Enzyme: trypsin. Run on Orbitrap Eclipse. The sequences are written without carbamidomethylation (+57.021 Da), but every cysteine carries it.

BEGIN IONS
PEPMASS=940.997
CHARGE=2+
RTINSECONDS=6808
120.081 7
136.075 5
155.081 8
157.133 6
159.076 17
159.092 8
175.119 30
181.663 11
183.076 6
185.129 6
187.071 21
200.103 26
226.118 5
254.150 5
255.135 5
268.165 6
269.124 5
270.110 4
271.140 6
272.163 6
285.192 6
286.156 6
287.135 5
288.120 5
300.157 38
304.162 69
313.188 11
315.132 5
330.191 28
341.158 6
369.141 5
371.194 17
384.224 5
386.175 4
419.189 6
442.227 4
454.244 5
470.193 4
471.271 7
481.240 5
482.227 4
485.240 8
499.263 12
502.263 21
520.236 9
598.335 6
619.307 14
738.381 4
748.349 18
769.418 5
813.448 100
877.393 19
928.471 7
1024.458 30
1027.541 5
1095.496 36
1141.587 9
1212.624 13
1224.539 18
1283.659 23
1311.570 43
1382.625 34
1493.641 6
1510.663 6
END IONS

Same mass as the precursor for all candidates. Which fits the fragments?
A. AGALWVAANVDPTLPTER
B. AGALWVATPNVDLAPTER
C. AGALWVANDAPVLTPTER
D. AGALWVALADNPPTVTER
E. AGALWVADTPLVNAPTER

A fits best.

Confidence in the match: 99%
Annotated peaks: 157.133 int. AL-CO | 159.092 imm. W | 175.119 y1 | 185.129 int. AL | 200.103 b3 | 285.192 a4 | 286.156 int. WV | 287.135 y2-NH3 | 304.162 y2 | 313.188 b4 | 471.271 a5 | 485.240 y4-NH3 | 499.263 b5 | 502.263 y4 | 598.335 b6 | 813.448 y7 | 928.471 y8 | 1027.541 y9 | 1141.587 y10 | 1212.624 y11 | 1283.659 y12
Likely interfering peptide: DALAQASEAFEEVTDER (2+, m/z 940.93): 187.071 b2 | 300.157 b3 | 371.194 b4 | 419.189 y3 | 520.236 y4 | 619.307 y5 | 748.349 y6 | 877.393 y7 | 1024.458 y8 | 1095.496 y9 | 1224.539 y10 | 1311.570 y11 | 1510.663 y13